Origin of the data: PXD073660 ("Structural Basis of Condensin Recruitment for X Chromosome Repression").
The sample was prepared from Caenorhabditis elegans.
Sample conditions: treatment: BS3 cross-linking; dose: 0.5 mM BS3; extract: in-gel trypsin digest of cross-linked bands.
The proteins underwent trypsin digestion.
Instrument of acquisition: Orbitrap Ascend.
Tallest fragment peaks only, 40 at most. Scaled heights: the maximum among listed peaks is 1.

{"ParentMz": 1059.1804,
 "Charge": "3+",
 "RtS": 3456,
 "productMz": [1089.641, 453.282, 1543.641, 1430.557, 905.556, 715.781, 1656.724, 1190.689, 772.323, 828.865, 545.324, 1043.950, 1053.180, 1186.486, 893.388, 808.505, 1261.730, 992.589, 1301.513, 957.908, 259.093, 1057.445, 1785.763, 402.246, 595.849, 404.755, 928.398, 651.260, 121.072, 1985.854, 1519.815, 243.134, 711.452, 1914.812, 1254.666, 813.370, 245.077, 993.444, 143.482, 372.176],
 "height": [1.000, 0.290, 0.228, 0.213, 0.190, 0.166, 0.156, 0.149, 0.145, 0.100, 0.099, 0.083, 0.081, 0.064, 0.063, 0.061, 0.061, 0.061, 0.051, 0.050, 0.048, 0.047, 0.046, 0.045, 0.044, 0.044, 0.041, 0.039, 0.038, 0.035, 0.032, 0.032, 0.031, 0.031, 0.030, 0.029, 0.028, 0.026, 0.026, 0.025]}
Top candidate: not identified